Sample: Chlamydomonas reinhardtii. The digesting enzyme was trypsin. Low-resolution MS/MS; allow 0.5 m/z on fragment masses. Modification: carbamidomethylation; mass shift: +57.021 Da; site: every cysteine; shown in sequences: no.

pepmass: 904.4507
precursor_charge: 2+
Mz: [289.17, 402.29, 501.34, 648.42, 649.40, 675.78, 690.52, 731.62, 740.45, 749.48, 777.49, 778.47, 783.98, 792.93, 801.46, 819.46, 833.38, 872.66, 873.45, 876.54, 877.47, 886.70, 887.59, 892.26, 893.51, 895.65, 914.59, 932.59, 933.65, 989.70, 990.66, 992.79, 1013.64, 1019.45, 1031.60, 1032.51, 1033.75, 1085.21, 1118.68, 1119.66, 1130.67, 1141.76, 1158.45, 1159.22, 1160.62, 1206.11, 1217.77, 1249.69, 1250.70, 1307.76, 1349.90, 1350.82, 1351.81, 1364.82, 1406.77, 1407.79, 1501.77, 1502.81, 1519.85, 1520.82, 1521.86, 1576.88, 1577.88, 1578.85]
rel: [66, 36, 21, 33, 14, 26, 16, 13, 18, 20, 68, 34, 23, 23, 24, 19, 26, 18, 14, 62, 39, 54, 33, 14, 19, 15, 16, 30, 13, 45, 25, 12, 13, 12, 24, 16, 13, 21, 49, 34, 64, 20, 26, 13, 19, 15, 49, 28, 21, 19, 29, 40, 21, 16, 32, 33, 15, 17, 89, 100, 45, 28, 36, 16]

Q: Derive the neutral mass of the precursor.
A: 1806.887 Da, i.e. (m/z − 1.00728) × 2.

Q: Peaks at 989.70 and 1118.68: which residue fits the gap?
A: Delta = 128.98; match: glutamate (E) (residue mass 129.04).

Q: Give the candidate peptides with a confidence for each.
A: VTDAATMEIVEM(+15.99)VLGGR [0.99]

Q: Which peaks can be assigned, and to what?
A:
1520.82: b14 M+1
1519.85: b14
777.49: y7
289.17: y3
876.54: y8
1118.68: y10
989.70: y9
1350.82: y12
877.47: y8 M+1
402.29: y4
778.47: y7 M+1
1119.66: y10 M+1
648.42: y6
1407.79: b13 M+1
1406.77: b13
932.59: b9
1249.69: y11
1576.88: b15
990.66: y9 M+1
801.46: b8-18
1031.60: b10
501.34: y5
1351.81: y12 M+1
1250.70: y11 M+1
819.46: b8
1160.62: b11
1307.76: b12
1032.51: b10 M+1
690.52: b7
914.59: b9-18
895.65: parent-18^2
1501.77: b14-18
649.40: y6 M+1
1013.64: b10-18
933.65: b9 M+1

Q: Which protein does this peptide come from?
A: acetylglutamate kinase (CHLRE_01g015000v5, A8HPI1), residues 143 to 159.

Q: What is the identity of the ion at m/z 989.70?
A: Ion: y9. m/z: 989.70. Corresponds to the last 9 residues (IVEMVLGGR), charge 1+.